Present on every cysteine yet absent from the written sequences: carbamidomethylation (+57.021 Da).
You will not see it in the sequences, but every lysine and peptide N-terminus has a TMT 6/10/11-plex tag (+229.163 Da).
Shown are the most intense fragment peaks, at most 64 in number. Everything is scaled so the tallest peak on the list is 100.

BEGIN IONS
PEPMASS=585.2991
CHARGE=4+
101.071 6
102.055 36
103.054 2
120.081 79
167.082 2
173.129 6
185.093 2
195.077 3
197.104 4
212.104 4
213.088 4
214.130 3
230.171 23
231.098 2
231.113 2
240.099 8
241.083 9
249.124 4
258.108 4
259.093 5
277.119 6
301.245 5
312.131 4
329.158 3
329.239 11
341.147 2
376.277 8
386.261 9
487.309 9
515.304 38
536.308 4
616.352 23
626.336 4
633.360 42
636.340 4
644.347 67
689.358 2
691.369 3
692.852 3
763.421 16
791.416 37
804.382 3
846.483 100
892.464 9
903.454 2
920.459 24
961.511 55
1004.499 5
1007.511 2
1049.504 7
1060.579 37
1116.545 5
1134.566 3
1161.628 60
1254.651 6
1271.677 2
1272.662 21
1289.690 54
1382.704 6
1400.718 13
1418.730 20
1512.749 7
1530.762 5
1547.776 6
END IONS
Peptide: VGEEFEEQTVDGRPCK, probability 99%
Modified residues: only the fixed ones
Formula: C94[13C]8H162N24[15N]2O34S
Theoretical neutral mass: 2337.1677 Da
Precursor error: -0.2 ppm
Explained intensity: 91%
Bonds covered: 14 of 15
From protein: Cellular retinoic acid-binding protein 2 (CRABP2, P29373)
Protein's organism: Homo sapiens
Precursor neutral mass: 2337.167 Da
Fragment ions:
y1 376.277
y2 536.308
y3 633.360
y5 846.483
y6 961.511
y7 1060.579
y8 1161.628
y9 1289.690
y10 1418.730
y11 1547.776
b1 329.239
b2 386.261
b3 515.304
b4 644.347
b5 791.416
b6 920.459
b7 1049.504
y9-H2O 1271.677
y9-NH3 1272.662
y9-H2O^2 636.340
y10-H2O 1400.718
b4-H2O 626.336
a1 301.245
a3 487.309
a4 616.352
a5 763.421
a6 892.464
GR internal 214.130
EE-CO internal 231.098
EQ-H2O internal 240.099
EE-H2O internal 241.083
EF-CO internal 249.124
EQ internal 258.108
EE internal 259.093
EF internal 277.119
DGR internal 329.158
imm(Q) 101.071
imm(E) 102.055
imm(F) 120.081
intact tag 230.171

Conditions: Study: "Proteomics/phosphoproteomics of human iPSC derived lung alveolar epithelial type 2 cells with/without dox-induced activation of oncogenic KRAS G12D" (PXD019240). The sample comes from Homo sapiens. Experimental condition: strain: iPSC line with NKX2-1 GFP and SFTPC tdTomato reporters; material: iPSC-derived alveolar epithelial type 2 cells; genotype: doxycycline-inducible KRAS G12D in AAVS1; extract: whole proteome; tmt mix: doxycycline vs vehicle. Protease for the digest: trypsin. Measurements were performed with Q Exactive HF-X as the instrument. Fragment peaks have been charge-reduced to 1+ wherever their charge could be determined.